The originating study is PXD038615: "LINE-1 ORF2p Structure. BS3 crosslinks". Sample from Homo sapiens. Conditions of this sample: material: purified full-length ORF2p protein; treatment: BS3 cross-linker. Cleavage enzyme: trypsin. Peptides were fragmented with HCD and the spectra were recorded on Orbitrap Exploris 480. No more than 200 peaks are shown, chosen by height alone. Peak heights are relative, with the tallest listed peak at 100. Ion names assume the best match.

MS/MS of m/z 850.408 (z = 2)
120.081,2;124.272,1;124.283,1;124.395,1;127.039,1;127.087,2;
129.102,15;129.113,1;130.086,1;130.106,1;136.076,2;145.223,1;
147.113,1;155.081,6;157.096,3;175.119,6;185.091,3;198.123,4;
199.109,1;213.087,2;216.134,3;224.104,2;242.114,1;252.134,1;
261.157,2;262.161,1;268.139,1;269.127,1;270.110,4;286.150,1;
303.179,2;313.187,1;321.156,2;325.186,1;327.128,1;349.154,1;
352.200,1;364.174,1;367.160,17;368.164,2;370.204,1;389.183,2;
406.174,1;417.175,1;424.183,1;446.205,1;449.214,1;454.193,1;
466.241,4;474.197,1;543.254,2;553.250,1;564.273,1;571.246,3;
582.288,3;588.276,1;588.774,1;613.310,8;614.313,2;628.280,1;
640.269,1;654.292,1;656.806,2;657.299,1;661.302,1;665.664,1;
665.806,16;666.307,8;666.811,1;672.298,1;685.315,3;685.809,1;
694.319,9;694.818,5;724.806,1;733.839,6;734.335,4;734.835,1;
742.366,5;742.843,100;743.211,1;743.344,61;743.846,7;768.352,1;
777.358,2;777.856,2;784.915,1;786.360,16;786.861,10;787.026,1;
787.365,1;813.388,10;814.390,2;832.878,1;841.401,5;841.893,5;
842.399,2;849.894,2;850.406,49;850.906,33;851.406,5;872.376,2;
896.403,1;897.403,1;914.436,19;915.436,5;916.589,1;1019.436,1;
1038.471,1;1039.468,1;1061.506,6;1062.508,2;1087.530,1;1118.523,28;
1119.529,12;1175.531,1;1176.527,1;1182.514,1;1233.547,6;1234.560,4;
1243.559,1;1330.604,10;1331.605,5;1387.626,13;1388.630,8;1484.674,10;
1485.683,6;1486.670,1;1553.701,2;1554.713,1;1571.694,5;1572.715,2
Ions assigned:
175.119  y1 +R
303.179  y2 +Q
466.241  y3 +Y
613.310  y4 +F
813.388  y6 +AE
914.436  y7 +T
1061.506  y8 +F
1118.523  y9 +G
1233.547  y10 +D
1330.604  y11 +P
665.806  y11 2+
1387.626  y12 +G
694.319  y12 2+
1484.674  y13 +P
742.843  y13 2+
786.360  y14 2+ +S
216.134  b2 +KS
313.187  b3 +P
370.204  b4 +G
582.288  b6 +PD
286.150  y2-NH3
449.214  y3-NH3
897.403  y7-NH3
656.806  y11-H2O 2+
657.299  y11-NH3 2+
685.315  y12-H2O 2+
733.839  y13-H2O 2+
1553.701  y14-H2O
777.358  y14-H2O 2+
198.123  b2-H2O
199.109  b2-NH3
352.200  b4-H2O
564.273  b6-H2O
841.401  p-H2O 2+
850.406  p 2+
127.087  internal-PG-CO
155.081  internal-PG
157.096  internal-SP-CO
185.091  internal-SP
213.087  internal-PD
224.104  internal-SPG-H2O
242.114  internal-SPG
252.134  internal-PGP
270.110  internal-GPD
327.128  internal-GPDG
367.160  internal-PGPD
417.175  internal-PDGF
424.183  internal-PGPDG
120.081  imm(F)
129.113  imm(R)
136.076  imm(Y)
368.164  internal-PGPD isotope
614.313  y4 isotope
666.307  y11 2+ isotope
666.811  y11 2+ 2nd isotope
694.818  y12 2+ isotope
734.335  y13-H2O 2+ isotope
734.835  y13-H2O 2+ 2nd isotope
743.344  y13 2+ isotope
743.846  y13 2+ 2nd isotope
777.856  y14-H2O 2+ isotope
786.861  y14 2+ isotope
787.365  y14 2+ 2nd isotope
814.390  y6 isotope
850.906  p 2+ isotope
851.406  p 2+ 2nd isotope
915.436  y7 isotope
1062.508  y8 isotope
1119.529  y9 isotope
1234.560  y10 isotope
1331.605  y11 isotope
1388.630  y12 isotope
1485.683  y13 isotope
1554.713  y14-H2O isotope
Rank 1: KSPGPDGFTAEFYQR 99%
PTMs: none; Molecular formula: C77H110N20O24; Calculated monoisotopic mass: 1698.8002 Da; Bonds covered: 13 of 14; From protein: LINE-1 retrotransposable element ORF2 protein (O00370); Organism: Homo sapiens; Neutral mass: 1698.801 Da; Stretches of unproven order: A10-E11